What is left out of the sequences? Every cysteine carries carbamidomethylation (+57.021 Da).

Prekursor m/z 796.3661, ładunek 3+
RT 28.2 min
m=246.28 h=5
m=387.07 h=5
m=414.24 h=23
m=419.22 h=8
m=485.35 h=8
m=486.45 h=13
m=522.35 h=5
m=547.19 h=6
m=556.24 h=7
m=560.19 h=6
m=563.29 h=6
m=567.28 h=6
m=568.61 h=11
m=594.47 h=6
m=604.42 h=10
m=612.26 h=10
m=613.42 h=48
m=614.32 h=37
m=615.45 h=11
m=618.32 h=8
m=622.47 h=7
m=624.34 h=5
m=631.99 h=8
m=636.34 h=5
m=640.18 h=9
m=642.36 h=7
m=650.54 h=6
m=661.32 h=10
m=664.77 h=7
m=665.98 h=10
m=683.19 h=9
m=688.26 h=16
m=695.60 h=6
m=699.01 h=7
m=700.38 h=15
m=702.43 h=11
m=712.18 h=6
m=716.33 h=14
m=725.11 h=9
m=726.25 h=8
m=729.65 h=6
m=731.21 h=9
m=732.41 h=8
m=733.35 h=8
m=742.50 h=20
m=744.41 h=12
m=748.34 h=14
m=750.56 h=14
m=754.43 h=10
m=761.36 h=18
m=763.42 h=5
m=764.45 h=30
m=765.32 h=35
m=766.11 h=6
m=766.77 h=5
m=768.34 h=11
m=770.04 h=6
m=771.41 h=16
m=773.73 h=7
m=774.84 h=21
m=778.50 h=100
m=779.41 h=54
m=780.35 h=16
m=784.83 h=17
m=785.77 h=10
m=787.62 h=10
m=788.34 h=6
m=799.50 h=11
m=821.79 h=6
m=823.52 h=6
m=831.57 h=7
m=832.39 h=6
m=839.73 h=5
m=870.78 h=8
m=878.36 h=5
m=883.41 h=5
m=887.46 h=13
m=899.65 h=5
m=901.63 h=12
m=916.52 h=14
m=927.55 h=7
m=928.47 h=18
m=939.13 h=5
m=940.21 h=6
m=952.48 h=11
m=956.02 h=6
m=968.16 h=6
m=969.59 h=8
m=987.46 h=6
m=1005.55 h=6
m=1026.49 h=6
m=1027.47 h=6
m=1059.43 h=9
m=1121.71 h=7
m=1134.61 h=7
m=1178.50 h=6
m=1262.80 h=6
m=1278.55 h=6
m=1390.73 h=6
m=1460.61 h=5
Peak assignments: 414.24 -> y4; 485.35 -> y5; 556.24 -> y6; 613.42 -> y7; 742.50 -> y8; 799.50 -> y9; 927.55 -> y11; 748.34 -> y16^2; 969.59 -> y21^2; 665.98 -> y22^3; 1026.49 -> y23^2; 1460.61 -> b15; 731.21 -> b15^2; 823.52 -> b18^2; 916.52 -> b20^2; 987.46 -> b22^2; 560.19 -> b7-H2O; 788.34 -> b9-H2O; 750.56 -> b16-H2O^2; 778.50 -> a9
Candidates:
1. TSFGGGAEVSHDDQ[+0.9840]AGAGEGAAPVAK (0.85)
PTMs: deamidation on Q14 | Elemental formula: C99H151N29O40 | Error: +3.8 ppm | Bonds covered: 11 of 25 | Protein's organism: Cutibacterium granulosum | Neutral mass: 2386.076 Da | Residues whose order the peaks leave open: T1-F3, G6-S10, H11-A15, G16-A17, P23-K26

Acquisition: Taxon: Cutibacterium granulosum DSM 20700. Protease: trypsin. Which instrument and fragmentation? Orbitrap Fusion Lumos and CID. Expect fragment mass errors of up to 0.5 m/z.